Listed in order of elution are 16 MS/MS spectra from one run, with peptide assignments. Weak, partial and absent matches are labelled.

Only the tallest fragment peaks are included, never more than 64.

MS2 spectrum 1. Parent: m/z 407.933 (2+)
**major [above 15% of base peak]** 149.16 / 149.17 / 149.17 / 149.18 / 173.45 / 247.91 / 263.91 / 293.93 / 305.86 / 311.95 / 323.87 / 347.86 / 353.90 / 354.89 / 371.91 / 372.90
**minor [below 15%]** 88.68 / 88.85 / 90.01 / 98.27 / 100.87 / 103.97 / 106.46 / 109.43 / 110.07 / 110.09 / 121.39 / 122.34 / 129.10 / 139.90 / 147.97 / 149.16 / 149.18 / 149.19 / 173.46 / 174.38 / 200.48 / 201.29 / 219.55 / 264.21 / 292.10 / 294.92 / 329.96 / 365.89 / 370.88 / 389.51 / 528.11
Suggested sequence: not identified

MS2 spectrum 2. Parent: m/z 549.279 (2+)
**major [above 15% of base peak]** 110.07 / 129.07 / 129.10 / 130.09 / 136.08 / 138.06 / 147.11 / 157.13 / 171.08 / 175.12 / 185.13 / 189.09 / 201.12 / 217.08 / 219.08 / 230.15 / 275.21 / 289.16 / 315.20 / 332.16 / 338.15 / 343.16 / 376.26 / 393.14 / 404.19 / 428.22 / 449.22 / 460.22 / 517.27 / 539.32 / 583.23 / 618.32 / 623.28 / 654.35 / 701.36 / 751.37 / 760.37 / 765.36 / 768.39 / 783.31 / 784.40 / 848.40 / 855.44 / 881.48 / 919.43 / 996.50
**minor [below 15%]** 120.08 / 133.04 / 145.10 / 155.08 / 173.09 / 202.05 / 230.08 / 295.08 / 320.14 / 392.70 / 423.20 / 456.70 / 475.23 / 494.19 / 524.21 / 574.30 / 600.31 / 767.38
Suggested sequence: TDLNDYTKK
Reliability: almost certain
Lower-ranked matches: n/a
Fragment ions: 147.11 is y1, 275.21 is y2, 376.26 is y3, 539.32 is y4, 654.35 is y5, 768.39 is y6, 881.48 is y7, 996.50 is y8, 217.08 is b2, 129.10 is y1-H2O, 130.09 is y1-NH3, 751.37 is y6-NH3, 189.09 is a2, 343.16 is int(DLN), 393.14 is int(NDY), 494.19 is int(NDYT), 136.08 is Imm-Y
Probable co-eluting peptide: IAM(ox)M(ox)TLDGGR, 2+, precursor 548.76. Ions: 175.12 is y1, 185.13 is b2, 289.16 is y3, 332.16 is b3, 404.19 is y4, 517.27 is y5, 618.32 is y6, 765.36 is y7

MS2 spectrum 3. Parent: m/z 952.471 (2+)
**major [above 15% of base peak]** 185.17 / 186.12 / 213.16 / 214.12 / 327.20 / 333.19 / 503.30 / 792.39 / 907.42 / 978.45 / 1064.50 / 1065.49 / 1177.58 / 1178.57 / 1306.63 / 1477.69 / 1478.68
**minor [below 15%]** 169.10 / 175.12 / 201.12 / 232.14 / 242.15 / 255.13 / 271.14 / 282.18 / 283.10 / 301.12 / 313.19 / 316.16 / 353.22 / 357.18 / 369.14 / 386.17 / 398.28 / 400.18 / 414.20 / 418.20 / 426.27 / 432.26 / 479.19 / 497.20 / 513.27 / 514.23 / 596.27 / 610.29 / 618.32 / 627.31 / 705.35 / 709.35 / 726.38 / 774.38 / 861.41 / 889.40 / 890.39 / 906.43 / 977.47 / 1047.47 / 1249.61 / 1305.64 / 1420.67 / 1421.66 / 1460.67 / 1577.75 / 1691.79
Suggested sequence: no reliable match
Seems to contain ions of: IVNVGDGAISANSSDAVTGR, 2+, precursor 951.98. Ions: 175.12 is y1, 213.16 is b2, 232.14 is y2, 327.20 is b3, 333.19 is y3, 426.27 is b4, 432.26 is y4, 503.30 is y5, 618.32 is y6, 705.35 is y7, 726.38 is b8, 792.39 is y8, 906.43 is y9, 977.47 is y10, 1064.50 is y11, 1177.58 is y12, 1305.64 is y14, 1420.67 is y15, 1477.69 is y16

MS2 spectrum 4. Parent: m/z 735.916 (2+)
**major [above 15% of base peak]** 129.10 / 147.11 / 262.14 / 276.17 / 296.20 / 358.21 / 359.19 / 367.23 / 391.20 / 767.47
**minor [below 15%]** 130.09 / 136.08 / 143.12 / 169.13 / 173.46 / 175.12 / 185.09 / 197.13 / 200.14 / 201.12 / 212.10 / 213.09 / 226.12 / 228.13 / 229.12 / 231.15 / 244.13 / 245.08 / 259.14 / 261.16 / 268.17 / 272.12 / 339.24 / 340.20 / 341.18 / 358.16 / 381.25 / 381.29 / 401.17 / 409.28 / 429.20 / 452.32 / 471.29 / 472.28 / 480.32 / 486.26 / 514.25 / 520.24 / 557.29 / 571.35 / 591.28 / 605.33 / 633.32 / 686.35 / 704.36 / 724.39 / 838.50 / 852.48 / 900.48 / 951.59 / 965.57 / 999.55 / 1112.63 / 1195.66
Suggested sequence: unknown

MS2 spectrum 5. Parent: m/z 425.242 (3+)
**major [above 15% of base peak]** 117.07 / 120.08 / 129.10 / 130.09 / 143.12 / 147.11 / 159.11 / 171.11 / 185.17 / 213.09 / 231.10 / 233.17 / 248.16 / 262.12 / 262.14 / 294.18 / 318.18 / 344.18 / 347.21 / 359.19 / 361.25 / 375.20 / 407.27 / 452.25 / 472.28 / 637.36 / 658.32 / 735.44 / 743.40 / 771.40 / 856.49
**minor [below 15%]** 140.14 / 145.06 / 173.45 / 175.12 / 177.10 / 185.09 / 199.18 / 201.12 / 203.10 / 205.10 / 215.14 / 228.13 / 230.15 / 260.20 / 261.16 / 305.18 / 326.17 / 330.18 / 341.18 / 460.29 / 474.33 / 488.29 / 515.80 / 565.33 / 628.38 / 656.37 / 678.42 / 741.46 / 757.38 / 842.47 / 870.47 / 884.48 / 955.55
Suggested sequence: GSVDALRDSLLK
Reliability: more likely than not
Lower-ranked matches: n/a
Fragment ions: 147.11 is y1, 260.20 is y2, 515.80 is y9(2+), 565.33 is y10(2+), 145.06 is b2, 129.10 is y1-H2O, 130.09 is y1-NH3, 117.07 is a2
Probable co-eluting peptide: LGGFLITK, 2+, precursor 424.77. Ions: 171.11 is b2, 228.13 is b3, 248.16 is y2, 361.25 is y3, 375.20 is b4, 474.33 is y4, 488.29 is b5, 678.42 is y6, 735.44 is y7

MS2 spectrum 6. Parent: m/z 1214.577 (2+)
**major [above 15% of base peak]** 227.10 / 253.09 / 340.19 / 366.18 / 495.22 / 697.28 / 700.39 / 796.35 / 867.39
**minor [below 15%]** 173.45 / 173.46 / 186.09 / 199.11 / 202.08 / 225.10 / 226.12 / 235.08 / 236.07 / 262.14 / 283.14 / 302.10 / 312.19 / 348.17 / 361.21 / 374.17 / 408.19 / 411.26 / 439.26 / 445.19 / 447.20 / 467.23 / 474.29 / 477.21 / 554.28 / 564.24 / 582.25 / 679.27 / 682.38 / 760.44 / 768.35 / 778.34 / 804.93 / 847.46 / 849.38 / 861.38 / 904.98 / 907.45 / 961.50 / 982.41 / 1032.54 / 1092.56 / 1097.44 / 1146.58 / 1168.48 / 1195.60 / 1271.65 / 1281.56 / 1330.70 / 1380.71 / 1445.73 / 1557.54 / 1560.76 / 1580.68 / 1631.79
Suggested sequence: no peptide assigned

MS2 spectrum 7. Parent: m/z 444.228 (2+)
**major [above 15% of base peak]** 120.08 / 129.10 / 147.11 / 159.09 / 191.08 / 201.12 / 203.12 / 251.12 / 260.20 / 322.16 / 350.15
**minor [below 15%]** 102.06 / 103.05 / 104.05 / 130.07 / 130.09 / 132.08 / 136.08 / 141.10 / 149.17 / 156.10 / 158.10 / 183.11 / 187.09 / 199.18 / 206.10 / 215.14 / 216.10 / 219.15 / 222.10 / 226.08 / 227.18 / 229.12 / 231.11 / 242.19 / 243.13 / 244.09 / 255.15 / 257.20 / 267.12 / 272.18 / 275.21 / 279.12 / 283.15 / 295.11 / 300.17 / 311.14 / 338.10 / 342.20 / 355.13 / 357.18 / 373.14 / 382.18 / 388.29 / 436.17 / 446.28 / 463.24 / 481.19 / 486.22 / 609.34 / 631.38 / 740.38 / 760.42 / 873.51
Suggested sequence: not identified
Seems to contain ions of: LLDILENELKK, 3+, precursor 443.27. Ions: 147.11 is y1, 227.18 is b2, 275.21 is y2, 342.20 is b3, 388.29 is y3, 631.38 is y5, 760.42 is y6, 873.51 is y7

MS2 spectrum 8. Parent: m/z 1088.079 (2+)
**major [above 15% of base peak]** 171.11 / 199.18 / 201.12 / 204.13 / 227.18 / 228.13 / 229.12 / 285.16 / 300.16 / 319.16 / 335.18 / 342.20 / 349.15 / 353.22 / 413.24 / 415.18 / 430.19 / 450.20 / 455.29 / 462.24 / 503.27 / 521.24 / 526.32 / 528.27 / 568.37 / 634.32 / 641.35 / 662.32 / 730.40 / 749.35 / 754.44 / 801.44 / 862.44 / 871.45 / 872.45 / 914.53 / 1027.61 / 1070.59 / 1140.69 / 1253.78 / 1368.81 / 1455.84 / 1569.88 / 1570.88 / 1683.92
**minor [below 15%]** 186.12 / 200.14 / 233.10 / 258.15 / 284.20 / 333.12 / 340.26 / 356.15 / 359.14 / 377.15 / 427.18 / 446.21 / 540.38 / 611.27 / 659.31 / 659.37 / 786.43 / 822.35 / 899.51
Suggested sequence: no peptide assigned

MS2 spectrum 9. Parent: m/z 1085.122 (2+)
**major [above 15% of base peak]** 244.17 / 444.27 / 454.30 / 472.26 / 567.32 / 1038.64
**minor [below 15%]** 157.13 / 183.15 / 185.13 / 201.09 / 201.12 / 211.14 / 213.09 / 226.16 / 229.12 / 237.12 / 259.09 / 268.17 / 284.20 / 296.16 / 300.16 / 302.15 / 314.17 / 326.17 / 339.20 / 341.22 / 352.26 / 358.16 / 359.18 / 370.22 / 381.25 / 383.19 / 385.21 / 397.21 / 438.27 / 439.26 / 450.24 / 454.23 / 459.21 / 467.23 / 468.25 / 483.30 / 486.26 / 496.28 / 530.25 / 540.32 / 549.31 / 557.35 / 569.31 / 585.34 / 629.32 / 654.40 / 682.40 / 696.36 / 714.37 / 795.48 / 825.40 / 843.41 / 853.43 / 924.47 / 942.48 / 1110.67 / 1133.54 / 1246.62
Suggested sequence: no reliable match

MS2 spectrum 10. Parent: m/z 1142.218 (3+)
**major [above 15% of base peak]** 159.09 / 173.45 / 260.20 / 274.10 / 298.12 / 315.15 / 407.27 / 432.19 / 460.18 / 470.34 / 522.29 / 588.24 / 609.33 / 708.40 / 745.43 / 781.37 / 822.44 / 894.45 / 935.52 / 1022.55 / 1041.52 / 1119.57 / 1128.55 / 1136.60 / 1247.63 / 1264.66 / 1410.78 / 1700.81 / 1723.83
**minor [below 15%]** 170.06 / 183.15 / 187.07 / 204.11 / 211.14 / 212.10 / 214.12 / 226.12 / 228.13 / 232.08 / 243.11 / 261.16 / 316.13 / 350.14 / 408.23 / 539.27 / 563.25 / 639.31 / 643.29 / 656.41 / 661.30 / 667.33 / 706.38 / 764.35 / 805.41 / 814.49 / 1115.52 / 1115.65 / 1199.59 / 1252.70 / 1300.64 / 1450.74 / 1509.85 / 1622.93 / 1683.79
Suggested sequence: unknown
Seems to contain ions of: AC(cam)ATTGVIVSAHTSLGTWPILK, 2+, precursor 1142.11. Ions: 232.08 is b2, 260.20 is y2, 470.34 is y4, 656.41 is y5, 661.30 is b7, 814.49 is y7, 1115.65 is y10, 1252.70 is y11, 1410.78 is y13, 1509.85 is y14, 1622.93 is y15

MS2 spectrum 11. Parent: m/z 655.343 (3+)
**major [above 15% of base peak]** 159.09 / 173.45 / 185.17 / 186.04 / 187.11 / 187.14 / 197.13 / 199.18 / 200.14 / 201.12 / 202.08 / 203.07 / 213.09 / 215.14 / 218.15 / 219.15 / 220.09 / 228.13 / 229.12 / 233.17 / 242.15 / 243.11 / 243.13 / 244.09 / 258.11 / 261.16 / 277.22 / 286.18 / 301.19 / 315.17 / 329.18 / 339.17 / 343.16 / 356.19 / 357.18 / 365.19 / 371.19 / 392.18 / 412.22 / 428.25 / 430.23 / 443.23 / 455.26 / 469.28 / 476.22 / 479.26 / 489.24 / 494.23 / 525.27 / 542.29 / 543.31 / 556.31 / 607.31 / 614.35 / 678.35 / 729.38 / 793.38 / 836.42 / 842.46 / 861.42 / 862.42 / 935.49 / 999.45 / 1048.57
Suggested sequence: unknown

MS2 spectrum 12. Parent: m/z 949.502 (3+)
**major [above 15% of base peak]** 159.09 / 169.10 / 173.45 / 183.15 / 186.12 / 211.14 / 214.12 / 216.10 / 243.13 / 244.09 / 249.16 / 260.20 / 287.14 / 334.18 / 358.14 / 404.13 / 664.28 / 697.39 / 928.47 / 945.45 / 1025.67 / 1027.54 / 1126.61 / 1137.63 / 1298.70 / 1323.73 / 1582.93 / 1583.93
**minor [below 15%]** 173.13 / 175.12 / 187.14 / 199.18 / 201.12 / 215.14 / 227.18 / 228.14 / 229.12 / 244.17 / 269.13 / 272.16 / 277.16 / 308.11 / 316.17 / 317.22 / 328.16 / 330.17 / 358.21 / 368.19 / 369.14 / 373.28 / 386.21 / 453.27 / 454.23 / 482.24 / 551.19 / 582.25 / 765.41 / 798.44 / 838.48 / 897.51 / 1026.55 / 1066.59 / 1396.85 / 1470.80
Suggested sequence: unassigned

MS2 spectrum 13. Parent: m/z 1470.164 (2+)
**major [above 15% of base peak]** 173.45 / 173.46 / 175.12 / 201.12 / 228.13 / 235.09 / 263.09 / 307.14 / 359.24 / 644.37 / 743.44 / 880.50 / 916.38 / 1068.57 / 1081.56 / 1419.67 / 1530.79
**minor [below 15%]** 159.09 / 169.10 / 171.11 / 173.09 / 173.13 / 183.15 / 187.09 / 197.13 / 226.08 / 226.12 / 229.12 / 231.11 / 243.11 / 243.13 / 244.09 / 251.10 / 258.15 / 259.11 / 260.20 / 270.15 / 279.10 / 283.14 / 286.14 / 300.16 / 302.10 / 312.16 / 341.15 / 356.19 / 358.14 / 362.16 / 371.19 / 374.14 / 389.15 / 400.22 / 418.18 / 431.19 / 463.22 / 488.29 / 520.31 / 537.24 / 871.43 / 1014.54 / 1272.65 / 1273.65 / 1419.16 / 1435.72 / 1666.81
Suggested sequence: no peptide assigned

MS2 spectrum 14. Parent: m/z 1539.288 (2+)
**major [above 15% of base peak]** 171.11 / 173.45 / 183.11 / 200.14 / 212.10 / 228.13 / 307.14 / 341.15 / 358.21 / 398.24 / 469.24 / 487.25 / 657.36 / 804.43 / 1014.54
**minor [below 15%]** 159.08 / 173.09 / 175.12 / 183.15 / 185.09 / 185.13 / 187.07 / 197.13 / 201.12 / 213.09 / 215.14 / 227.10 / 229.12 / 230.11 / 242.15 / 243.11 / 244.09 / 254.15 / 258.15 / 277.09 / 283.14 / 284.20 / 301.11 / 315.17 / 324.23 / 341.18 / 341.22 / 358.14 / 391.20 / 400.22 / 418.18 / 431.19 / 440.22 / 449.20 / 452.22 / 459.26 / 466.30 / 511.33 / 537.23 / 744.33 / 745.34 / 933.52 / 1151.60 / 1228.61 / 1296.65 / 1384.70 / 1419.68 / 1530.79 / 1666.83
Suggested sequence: not identified
Seems to contain ions of: AVLNIYNLAGEQTGTVEVNDAVFGIEPNK, 2+, precursor 1538.28. Ions: 171.11 is b2, 284.20 is b3, 358.21 is y3, 398.24 is b4, 487.25 is y4, 511.33 is b5, 657.36 is y6, 804.43 is y7, 1530.79 is y14

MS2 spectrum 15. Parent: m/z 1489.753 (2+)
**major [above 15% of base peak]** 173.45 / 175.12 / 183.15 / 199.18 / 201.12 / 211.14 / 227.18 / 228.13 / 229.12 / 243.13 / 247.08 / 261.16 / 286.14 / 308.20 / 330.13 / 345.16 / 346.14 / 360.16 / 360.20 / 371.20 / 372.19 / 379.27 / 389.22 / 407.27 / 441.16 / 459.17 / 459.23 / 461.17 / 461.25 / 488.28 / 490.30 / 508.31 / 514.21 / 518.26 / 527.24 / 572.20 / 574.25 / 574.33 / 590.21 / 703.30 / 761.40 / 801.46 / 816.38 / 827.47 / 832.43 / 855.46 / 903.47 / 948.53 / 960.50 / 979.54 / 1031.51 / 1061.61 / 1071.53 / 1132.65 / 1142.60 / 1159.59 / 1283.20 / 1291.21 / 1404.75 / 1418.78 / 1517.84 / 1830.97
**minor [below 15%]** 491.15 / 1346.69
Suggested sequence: no reliable match

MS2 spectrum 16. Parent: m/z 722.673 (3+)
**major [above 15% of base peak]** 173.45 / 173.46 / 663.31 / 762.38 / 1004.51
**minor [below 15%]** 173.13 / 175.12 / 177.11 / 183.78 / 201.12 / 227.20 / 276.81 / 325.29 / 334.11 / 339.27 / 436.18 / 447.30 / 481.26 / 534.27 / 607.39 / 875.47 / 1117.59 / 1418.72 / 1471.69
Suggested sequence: no peptide assigned

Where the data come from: Species sampled: Fusobacterium nucleatum subsp. nucleatum ATCC 23726. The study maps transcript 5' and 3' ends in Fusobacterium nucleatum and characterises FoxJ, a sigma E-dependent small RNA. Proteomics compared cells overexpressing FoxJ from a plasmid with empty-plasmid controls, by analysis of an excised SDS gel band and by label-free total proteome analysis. Sample details: strain: ATCC 23726; material: cells; genome: NZ_CP028109.1. enzyme=trypsin. How were the spectra acquired? On Orbitrap Fusion, using HCD.